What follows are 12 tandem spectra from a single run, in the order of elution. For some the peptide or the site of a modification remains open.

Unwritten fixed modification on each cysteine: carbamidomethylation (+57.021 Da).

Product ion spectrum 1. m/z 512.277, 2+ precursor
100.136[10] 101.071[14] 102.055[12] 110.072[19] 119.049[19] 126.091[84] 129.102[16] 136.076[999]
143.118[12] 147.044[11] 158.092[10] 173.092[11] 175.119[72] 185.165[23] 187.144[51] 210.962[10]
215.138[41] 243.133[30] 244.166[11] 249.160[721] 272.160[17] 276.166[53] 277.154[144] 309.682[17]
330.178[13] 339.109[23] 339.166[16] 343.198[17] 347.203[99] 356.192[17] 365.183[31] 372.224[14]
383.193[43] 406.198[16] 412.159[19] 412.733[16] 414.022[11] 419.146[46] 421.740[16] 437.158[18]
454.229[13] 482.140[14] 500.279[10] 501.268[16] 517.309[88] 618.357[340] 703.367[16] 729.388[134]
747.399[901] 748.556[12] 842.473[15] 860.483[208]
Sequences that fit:
- YLETK[Acetyl]ATR: confident
PTMs: acetylation on K5
Monoisotopic mass: 1022.5397 Da
Precursor neutral mass: 1022.539 Da
Annotated peaks: 136.076 is imm. Y, 747.399 is y6, 249.160 is a2, 618.357 is y5, 860.483 is y7, 277.154 is b2, 729.388 is y6-H2O, 347.203 is y3, 517.309 is y4, 126.091 is imm. K(ac)-NH3, 175.119 is y1, 276.166 is y2, 215.138 is LE-CO internal, 243.133 is LE internal, 343.198 is TK[Acetyl]A internal, 272.160 is TK[Acetyl] internal, 309.682 is y5²⁺, 406.198 is b3, 421.740 is y7-H2O²⁺, 842.473 is y7-H2O, 330.178 is y3-NH3, 102.055 is imm. E, 143.118 is imm. K(ac), 244.166 is TK[Acetyl]-CO internal, 173.092 is AT internal, 158.092 is y1-NH3, 500.279 is y4-NH3

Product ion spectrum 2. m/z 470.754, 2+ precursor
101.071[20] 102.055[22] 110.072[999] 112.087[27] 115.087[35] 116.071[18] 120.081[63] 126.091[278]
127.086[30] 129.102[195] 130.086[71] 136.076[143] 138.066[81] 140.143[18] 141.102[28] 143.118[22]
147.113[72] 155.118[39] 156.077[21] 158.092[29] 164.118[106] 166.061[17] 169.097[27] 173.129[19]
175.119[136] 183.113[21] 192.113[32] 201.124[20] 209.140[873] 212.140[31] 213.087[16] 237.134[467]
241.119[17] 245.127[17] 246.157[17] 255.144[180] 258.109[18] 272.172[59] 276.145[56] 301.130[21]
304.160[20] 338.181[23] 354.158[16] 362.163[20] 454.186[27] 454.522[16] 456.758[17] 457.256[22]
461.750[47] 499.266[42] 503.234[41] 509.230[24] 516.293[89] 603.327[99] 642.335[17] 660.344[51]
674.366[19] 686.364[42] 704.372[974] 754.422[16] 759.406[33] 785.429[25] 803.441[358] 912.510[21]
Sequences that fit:
- HVTSPFPR: confident
PTMs: none
Monoisotopic mass: 939.4926 Da
Precursor neutral mass: 939.493 Da
Annotated peaks: 110.072 is imm. H, 704.372 is y6, 209.140 is a2, 237.134 is b2, 803.441 is y7, 255.144 is y2-NH3, 175.119 is y1, 603.327 is y5, 516.293 is y4, 120.081 is imm. F, 272.172 is y2, 461.750 is precursor-H2O²⁺, 499.266 is y4-NH3, 686.364 is y6-H2O, 158.092 is y1-NH3, 112.087 is imm. R-NH3, 785.429 is y7-H2O, 338.181 is b3, 183.113 is VT-H2O internal, 201.124 is VT internal, 173.129 is VT-CO internal, 245.127 is PF internal

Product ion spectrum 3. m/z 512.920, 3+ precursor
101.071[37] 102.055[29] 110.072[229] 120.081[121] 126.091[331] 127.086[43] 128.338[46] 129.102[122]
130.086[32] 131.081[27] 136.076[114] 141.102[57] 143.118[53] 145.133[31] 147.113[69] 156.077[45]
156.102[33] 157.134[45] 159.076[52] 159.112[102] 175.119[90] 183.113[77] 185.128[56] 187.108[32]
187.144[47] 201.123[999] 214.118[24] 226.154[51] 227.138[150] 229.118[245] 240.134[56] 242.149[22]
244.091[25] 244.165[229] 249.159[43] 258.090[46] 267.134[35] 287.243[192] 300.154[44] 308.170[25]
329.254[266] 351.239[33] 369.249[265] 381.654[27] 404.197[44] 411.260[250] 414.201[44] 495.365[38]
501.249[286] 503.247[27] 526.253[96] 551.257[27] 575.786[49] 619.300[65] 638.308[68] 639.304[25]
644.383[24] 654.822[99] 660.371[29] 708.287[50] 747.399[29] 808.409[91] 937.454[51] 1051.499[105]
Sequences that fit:
- DLASVNEK[Acetyl]HPCPK: confident
PTMs: acetylation on K8
Monoisotopic mass: 1535.7402 Da
Precursor neutral mass: 1535.738 Da
Annotated peaks: 201.123 is a2, 126.091 is imm. K(ac)-NH3, 501.249 is y4, 229.118 is b2, 244.165 is y2, 110.072 is imm. H, 227.138 is y2-NH3, 129.102 is y1-H2O, 1051.499 is y8, 159.112 is SV-CO internal, 654.822 is y11²⁺, 526.253 is y8²⁺, 808.409 is y6, 147.113 is y1, 638.308 is y5, 619.300 is y10²⁺, 185.128 is LA internal, 143.118 is imm. K(ac), 159.076 is AS internal, 937.454 is y7, 226.154 is y2-H2O, 575.786 is y9²⁺, 258.090 is PC internal, 157.134 is LA-CO internal, 300.154 is b3, 414.201 is NEK[Acetyl] internal, 404.197 is y3, 187.108 is SV internal, 130.086 is y1-NH3, 102.055 is imm. E, 551.257 is NEK[Acetyl]H internal, 131.081 is AS-CO internal, 244.091 is NE internal, 308.170 is K[Acetyl]H internal, 214.118 is VN internal

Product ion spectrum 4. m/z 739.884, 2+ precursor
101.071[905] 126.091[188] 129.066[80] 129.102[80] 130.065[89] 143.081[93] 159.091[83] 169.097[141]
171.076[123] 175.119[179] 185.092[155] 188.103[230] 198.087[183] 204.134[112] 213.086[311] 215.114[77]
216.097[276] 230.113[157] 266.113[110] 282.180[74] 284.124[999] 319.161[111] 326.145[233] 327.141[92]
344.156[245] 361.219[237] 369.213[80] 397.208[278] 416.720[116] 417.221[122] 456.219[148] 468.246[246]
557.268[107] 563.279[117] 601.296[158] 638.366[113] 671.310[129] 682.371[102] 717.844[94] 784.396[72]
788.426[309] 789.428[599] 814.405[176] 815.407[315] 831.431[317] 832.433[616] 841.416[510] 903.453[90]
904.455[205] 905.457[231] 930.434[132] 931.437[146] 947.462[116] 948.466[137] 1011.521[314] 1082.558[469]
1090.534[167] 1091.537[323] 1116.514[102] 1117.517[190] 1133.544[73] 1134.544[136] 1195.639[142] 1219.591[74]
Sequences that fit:
- DPALAK[Acetyl]GLNTHDGK: confident
PTMs: acetylation on K6
Monoisotopic mass: 1477.7525 Da
Precursor neutral mass: 1477.753 Da
Annotated peaks: 284.124 is b3, 841.416 is y8, 1082.558 is y10, 1011.521 is y9, 213.086 is b2, 397.208 is b4, 468.246 is b5, 126.091 is imm. K(ac)-NH3, 185.092 is a2, 456.219 is y4, 1195.639 is y11, 671.310 is y6, 204.134 is y2, 319.161 is y3, 266.113 is b3-H2O, 557.268 is y5, 682.371 is y13²⁺, 129.102 is y1-H2O, 369.213 is a4, 282.180 is PAL internal, 784.396 is y7

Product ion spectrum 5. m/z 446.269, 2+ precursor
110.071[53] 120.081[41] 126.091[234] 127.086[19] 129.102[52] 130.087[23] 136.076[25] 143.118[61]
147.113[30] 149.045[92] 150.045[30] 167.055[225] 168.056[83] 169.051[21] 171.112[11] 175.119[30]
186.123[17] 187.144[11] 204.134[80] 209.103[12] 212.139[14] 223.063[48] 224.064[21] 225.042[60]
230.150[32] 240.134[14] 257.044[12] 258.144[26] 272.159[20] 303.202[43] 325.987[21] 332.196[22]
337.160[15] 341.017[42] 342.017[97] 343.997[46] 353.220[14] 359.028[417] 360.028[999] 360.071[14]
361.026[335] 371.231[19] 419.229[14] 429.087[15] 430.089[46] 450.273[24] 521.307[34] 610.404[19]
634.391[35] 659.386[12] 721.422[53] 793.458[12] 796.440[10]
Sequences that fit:
- K[Acetyl]SLAFVGK: probable
PTMs: acetylation on K1
Monoisotopic mass: 890.5226 Da
Precursor neutral mass: 890.523 Da
Annotated peaks: 126.091 is imm. K(ac)-NH3, 204.134 is y2, 143.118 is a1, 721.422 is y7, 129.102 is y1-H2O, 303.202 is y3, 120.081 is imm. F, 634.391 is y6, 521.307 is y5, 230.150 is a2, 147.113 is y1, 258.144 is b2, 450.273 is y4, 130.087 is y1-NH3, 371.231 is b3, 186.123 is y2-H2O, 240.134 is b2-H2O, 353.220 is b3-H2O

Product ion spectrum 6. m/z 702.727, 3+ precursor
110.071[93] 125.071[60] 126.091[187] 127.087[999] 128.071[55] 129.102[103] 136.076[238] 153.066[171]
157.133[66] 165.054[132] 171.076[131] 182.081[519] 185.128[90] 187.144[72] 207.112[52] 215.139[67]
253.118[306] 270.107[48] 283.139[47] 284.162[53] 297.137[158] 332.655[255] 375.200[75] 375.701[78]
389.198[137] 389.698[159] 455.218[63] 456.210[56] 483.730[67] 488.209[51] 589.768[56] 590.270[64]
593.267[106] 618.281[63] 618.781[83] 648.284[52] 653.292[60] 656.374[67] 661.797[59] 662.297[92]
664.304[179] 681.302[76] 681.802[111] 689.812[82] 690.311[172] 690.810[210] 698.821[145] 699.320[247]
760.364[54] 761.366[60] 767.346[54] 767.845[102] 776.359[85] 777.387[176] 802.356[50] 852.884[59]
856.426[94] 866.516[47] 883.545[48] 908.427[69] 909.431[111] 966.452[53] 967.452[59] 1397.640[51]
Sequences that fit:
- RIELGSPIK[Acetyl]TLGAHETSVR: possible
Precursor neutral mass: 2105.159 Da
Annotated peaks: 127.087 is b2-NH3²⁺, 126.091 is imm. K(ac)-NH3, 856.426 is y8, 110.071 is imm. H, 656.374 is b6, 866.516 is b8

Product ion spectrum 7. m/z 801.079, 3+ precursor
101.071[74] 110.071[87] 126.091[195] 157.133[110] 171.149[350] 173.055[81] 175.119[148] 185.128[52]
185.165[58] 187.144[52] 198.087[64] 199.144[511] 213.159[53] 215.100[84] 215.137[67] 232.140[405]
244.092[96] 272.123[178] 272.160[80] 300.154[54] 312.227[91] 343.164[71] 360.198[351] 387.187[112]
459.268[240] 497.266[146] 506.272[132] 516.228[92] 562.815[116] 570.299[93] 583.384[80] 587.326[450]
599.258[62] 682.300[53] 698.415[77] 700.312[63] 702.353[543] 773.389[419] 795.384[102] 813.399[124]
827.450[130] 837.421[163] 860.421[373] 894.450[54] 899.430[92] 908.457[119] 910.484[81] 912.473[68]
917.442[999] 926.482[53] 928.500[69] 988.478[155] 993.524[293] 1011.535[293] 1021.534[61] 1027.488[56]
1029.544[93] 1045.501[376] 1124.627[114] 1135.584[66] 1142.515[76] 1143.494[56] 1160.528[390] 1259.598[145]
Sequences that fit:
- VVITK[Acetyl]DETTIVDGAGSADQVQGR: confident
PTMs: acetylation on K5
Monoisotopic mass: 2400.2132 Da
Precursor neutral mass: 2400.215 Da
Annotated peaks: 917.442 is y9, 702.353 is y6, 199.144 is b2, 587.326 is y5, 773.389 is y7, 232.140 is y2, 1160.528 is y12, 1045.501 is y11, 860.421 is y8, 360.198 is y3, 171.149 is a2, 1011.535 is b9-H2O, 459.268 is y4, 126.091 is imm. K(ac)-NH3, 272.123 is VDG internal, 988.478 is y10, 175.119 is y1, 1259.598 is y13, 506.272 is b9-H2O²⁺, 827.450 is b7, 562.815 is b10-H2O²⁺, 1124.627 is b10-H2O, 387.187 is TK[Acetyl]D internal, 244.092 is DQ internal, 1029.544 is b9, 570.299 is y5-NH3, 516.228 is TK[Acetyl]DE internal, 899.430 is y9-H2O, 312.227 is b3, 173.055 is DG internal, 910.484 is b8-H2O, 583.384 is b5, 272.160 is TK[Acetyl] internal, 1142.515 is y12-H2O, 101.071 is imm. Q, 343.164 is y6-NH3²⁺, 928.500 is b8, 185.165 is VI-CO internal, 1143.494 is y12-NH3, 1027.488 is y11-H2O, 213.159 is VI internal

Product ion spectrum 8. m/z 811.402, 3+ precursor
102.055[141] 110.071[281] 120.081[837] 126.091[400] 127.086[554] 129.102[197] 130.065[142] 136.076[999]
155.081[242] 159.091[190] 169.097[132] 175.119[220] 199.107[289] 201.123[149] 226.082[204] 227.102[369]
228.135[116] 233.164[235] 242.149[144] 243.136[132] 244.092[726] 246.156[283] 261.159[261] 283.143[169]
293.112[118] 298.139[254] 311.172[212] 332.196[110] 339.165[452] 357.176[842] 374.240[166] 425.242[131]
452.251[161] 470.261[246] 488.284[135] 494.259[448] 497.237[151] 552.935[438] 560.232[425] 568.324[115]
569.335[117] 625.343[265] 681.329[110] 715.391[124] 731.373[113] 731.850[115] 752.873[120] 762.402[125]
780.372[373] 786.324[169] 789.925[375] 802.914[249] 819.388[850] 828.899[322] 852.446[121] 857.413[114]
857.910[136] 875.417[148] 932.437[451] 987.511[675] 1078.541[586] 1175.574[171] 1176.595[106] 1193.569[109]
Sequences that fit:
- ENLLVPEPAEFDPEHFGHK[Acetyl]GK: confident
PTMs: acetylation on K19
Monoisotopic mass: 2431.1808 Da
Precursor neutral mass: 2431.184 Da
Annotated peaks: 819.388 is y14²⁺, 357.176 is b3, 120.081 is imm. F, 244.092 is b2, 1078.541 is y9, 339.165 is b3-H2O, 932.437 is y16²⁺, 560.232 is PAEFD internal, 126.091 is imm. K(ac)-NH3, 110.071 is imm. H, 298.139 is EPA internal, 470.261 is b4, 226.082 is b2-H2O, 129.102 is y1-H2O, 1175.574 is y10-H2O, 374.240 is y3, 452.251 is b4-H2O, 102.055 is a1, 715.391 is y6, 852.446 is y7, 569.335 is b5, 568.324 is y5, 1193.569 is y10

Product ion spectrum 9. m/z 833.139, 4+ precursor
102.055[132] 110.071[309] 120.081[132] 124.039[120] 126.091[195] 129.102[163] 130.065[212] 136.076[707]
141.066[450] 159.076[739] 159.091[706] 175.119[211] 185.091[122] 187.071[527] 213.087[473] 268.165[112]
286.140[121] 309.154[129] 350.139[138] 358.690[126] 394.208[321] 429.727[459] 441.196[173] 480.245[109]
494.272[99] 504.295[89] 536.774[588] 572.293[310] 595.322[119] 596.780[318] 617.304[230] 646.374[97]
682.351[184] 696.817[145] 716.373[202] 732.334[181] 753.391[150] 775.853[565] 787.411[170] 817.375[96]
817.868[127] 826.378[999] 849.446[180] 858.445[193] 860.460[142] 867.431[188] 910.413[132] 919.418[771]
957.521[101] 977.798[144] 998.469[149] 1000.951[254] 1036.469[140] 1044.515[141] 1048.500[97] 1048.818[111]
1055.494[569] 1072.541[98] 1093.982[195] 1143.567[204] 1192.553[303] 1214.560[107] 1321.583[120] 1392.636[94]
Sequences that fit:
- GEPDPK[Acetyl]HVAAVDAYWTSAAEHGMNASTFTAR: confident
PTMs: acetylation on K6
Monoisotopic mass: 3328.5207 Da
Precursor neutral mass: 3328.527 Da
Annotated peaks: 826.378 is y16²⁺, 919.418 is y17²⁺, 159.076 is a2, 136.076 is imm. Y, 159.091 is imm. W, 1055.494 is y10, 775.853 is y15²⁺, 187.071 is b2, 213.087 is PD internal, 596.780 is y11²⁺, 572.293 is b11²⁺, 110.071 is imm. H, 1192.553 is y11, 1000.951 is y18²⁺, 617.304 is PDPK[Acetyl]H internal, 175.119 is y1, 716.373 is PDPK[Acetyl]HV internal, 126.091 is imm. K(ac)-NH3, 1093.982 is y20²⁺, 867.431 is y8, 682.351 is y6, 732.334 is y14²⁺, 753.391 is y7, 998.469 is y9, 696.817 is y13²⁺, 977.798 is y27³⁺, 1044.515 is b10, 1036.469 is y19²⁺, 120.081 is imm. F, 102.055 is imm. E, 910.413 is y17-H2O²⁺, 817.868 is y16-NH3²⁺, 185.091 is PD-CO internal, 286.140 is AVD internal, 1321.583 is y12, 595.322 is y5, 268.165 is PK[Acetyl] internal, 480.245 is PDPK[Acetyl] internal, 1214.560 is y23²⁺, 494.272 is y4, 1048.500 is y29³⁺, 817.375 is y16-H2O²⁺, 1392.636 is y13, 504.295 is PK[Acetyl]HV internal

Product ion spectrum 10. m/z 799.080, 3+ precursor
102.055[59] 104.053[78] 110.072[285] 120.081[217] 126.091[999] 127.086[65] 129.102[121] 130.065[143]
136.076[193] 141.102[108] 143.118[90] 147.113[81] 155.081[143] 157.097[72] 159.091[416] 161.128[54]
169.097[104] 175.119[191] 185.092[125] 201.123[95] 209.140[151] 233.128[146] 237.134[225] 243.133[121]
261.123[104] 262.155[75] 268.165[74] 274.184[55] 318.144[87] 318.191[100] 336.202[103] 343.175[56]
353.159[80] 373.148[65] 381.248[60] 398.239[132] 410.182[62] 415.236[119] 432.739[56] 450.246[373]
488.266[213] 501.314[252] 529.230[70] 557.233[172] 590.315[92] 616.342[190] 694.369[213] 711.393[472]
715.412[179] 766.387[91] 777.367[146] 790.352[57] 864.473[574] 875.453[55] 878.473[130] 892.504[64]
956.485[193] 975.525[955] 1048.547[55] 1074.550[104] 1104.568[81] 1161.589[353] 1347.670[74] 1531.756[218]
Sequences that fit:
- HVVNPFK[Acetyl]PSWGEPYVDQVVR: confident
PTMs: acetylation on K7
Monoisotopic mass: 2394.2121 Da
Precursor neutral mass: 2394.218 Da
Annotated peaks: 126.091 is imm. K(ac)-NH3, 975.525 is y8, 864.473 is b7, 159.091 is imm. W, 450.246 is b4, 1161.589 is y10, 110.072 is imm. H, 501.314 is y4, 237.134 is b2, 1531.756 is y13, 120.081 is imm. F, 488.266 is y8²⁺, 694.369 is b6, 136.076 is imm. Y, 175.119 is y1, 616.342 is y5, 715.412 is y6, 557.233 is PSWGE internal, 209.140 is a2, 233.128 is PY-CO internal, 878.473 is y7, 185.092 is PS internal, 415.236 is PFK[Acetyl] internal, 261.123 is PY internal, 336.202 is b3, 318.191 is b3-H2O, 766.387 is y13²⁺, 143.118 is imm. K(ac), 1104.568 is y9, 1347.670 is y11, 268.165 is K[Acetyl]P internal, 157.097 is PS-CO internal, 373.148 is WGE internal, 102.055 is imm. E, 432.739 is b7²⁺, 1048.547 is b9, 274.184 is y2

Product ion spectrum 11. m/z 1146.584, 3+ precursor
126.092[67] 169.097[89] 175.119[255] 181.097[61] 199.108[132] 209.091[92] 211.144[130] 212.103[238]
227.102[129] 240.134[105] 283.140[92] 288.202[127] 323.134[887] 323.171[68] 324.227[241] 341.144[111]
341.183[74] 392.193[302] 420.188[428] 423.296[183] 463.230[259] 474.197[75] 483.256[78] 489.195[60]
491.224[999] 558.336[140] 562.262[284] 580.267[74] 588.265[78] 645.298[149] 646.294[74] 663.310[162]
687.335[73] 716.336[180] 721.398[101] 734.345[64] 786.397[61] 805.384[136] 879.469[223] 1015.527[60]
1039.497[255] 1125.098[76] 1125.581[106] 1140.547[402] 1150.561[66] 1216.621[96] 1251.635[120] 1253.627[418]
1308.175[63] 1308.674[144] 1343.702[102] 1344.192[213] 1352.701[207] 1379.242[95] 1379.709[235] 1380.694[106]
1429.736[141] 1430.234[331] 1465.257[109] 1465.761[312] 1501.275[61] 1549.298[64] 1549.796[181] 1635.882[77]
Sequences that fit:
- EPNPAATAALAK[Acetyl]ACHQEGLLVLTCGTYGNVLR: confident
PTMs: acetylation on K12
Monoisotopic mass: 3436.7231 Da
Precursor neutral mass: 3436.730 Da
Annotated peaks: 491.224 is b5-H2O, 323.134 is b3-H2O, 420.188 is b4-H2O, 1253.627 is y11, 1140.547 is y10, 1430.234 is y26²⁺ isotope, 1465.761 is y27²⁺ isotope, 562.262 is b6-H2O, 175.119 is y1, 1039.497 is y9, 212.103 is PN internal, 879.469 is y8, 1352.701 is y12, 1549.796 is y29²⁺ isotope, 663.310 is b7-H2O, 1308.674 is y23²⁺ isotope, 1429.736 is y26²⁺, 558.336 is y5, 805.384 is b9-H2O, 199.108 is a2, 227.102 is b2, 288.202 is y2, 1251.635 is y22²⁺, 341.144 is b3, 1465.257 is y27²⁺, 240.134 is PAA internal, 1343.702 is y24²⁺, 721.398 is y6, 283.140 is NPA internal, 209.091 is b2-H2O, 169.097 is PA internal, 483.256 is PAATAA internal, 1635.882 is y15, 341.183 is PAAT internal, 580.267 is b6, 126.092 is imm. K(ac)-NH3, 734.345 is b8-H2O, 1549.298 is y29²⁺, 1308.175 is y23²⁺, 1015.527 is y18²⁺

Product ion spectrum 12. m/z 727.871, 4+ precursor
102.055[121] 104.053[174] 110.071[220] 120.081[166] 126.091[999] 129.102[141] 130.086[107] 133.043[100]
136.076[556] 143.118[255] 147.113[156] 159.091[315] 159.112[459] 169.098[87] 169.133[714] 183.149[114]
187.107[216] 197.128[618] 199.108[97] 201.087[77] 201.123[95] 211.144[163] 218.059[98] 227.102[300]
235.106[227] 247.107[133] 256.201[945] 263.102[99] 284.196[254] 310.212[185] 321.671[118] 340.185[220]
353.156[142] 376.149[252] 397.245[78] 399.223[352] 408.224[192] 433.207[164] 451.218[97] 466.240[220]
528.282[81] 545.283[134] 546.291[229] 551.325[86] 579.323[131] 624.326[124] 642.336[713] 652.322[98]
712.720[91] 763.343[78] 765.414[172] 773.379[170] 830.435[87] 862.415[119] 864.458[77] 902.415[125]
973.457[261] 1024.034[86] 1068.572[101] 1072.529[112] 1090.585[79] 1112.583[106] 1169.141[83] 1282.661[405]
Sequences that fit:
- K[Acetyl]LDFGCVWINTHIPLVAEMPHGGFK: confident
PTMs: acetylation on K1
Monoisotopic mass: 2907.4564 Da
Precursor neutral mass: 2907.455 Da
Annotated peaks: 126.091 is imm. K(ac)-NH3, 256.201 is a2, 642.336 is y6, 1282.661 is y12, 399.223 is b3, 159.091 is imm. W, 973.457 is y9, 143.118 is a1, 284.196 is b2, 546.291 is b4, 235.106 is DF-CO internal, 110.071 is imm. H, 466.240 is INTH internal, 408.224 is y4, 310.212 is PLV internal, 104.053 is imm. M, 773.379 is y7, 120.081 is imm. F, 433.207 is LDFG internal, 211.144 is IP internal, 147.113 is y1, 353.156 is NTH internal, 129.102 is y1-H2O, 545.283 is y5, 902.415 is y8, 102.055 is imm. E, 862.415 is b7, 321.671 is y6²⁺, 183.149 is IP-CO internal, 1072.529 is y10, 130.086 is y1-NH3, 133.043 is imm. C(cam), 263.102 is DF internal, 218.059 is GC internal, 1024.034 is y18²⁺, 528.282 is b4-H2O, 763.343 is b6, 201.087 is AE internal

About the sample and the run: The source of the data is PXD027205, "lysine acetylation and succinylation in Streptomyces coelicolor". Sample source (organism): Streptomyces coelicolor. Sample conditions: strain: M145; material: mycelium cells; medium: TSB with 50 mM glucose; time: log phase, 2 days. The proteins had been digested by trypsin. Fragmentation: HCD; instrument: Q Exactive HF-X.